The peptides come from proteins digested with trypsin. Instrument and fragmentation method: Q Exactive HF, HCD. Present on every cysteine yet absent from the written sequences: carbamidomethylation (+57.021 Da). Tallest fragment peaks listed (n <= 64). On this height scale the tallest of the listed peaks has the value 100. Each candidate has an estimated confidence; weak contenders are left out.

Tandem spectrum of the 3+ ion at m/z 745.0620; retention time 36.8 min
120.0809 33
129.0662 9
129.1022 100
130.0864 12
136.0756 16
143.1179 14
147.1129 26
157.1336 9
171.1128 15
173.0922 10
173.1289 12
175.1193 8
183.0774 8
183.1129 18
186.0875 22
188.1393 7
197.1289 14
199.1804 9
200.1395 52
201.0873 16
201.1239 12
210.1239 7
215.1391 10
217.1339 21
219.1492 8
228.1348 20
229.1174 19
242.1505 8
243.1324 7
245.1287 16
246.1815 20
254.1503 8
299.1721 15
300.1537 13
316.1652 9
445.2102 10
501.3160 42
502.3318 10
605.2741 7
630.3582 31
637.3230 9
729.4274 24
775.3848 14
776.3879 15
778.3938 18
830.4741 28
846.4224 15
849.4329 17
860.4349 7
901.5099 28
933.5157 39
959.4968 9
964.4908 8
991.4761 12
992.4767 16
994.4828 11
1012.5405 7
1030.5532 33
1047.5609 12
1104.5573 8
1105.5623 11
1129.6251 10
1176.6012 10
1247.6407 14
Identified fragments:
147.1129	y(1)
501.3160	y(4)
630.3582	y(5)
729.4274	y(6)
830.4741	y(7)
901.5099	y(8)
1030.5532	y(9)
1129.6251	y(10)
200.1395	b(2)
991.4761	b(9)
1104.5573	b(10)
129.1022	y(1)-18
130.0864	y(1)-17
1012.5405	y(9)-18
183.1129	b(2)-17
445.2102	b(4)-17
300.1537	int. ADL
120.0809	immonium F
Leading candidate: AKFDELTADLVEATVEPTRK
How sure: 99%
Formula: C98H161N25O34
Share of listed intensity explained: 45%
Backbone bonds with an ion: 10 of 19
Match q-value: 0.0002
Precursor neutral mass: 2232.164 Da
Residues the ladder does not order: A1-K2, F3-D9, P17-R19